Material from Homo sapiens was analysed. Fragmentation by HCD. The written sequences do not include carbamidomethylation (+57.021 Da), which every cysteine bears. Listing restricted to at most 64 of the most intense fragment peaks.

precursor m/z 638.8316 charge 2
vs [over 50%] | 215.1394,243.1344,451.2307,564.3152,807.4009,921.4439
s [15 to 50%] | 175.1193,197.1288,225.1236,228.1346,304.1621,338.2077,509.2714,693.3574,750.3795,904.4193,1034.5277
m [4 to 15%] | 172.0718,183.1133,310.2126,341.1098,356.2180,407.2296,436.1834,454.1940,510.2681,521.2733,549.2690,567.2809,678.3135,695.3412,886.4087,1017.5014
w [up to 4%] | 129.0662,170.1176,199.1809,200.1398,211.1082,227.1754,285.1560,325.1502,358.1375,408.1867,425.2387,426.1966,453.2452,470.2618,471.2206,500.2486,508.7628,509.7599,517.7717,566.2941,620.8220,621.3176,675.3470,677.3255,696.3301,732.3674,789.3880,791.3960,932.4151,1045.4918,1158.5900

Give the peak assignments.
y(1) (175.12); y(2) (304.16); y(3) (451.23); y(4) (564.32); y(5) (693.36); y(6) (750.38); y(7) (807.40); y(8) (921.44); y(9) (1034.53); y(9)^2 (517.77); b(2) (243.13); b(3) (356.22); b(4) (470.26); y(5)-H2O (675.35); y(6)-H2O (732.37); y(7)-H2O (789.39); y(8)-NH3 (904.42); y(9)-NH3 (1017.50); y(9)-H2O^2 (508.76); b(2)-H2O (225.12); b(3)-H2O (338.21); b(5)-H2O (509.27); b(6)-H2O (566.29); b(6)-NH3 (567.28); b(7)-H2O (695.34); a(2) (215.14); internal-NG (172.07); internal-LL-CO (199.18); internal-LN-CO (200.14); internal-LL (227.18); internal-LN (228.13); internal-LNG (285.16); internal-NGGE (358.14)

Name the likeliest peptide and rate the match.
ELLNGGELFER 99%

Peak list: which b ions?
b2, b3 and b4.

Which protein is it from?
Ribosomal protein S6 kinase alpha-5 (RPS6KA5, O75582), residues 499 to 509.

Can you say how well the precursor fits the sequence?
+2.1 ppm, based on a calculated m/z of 638.8302.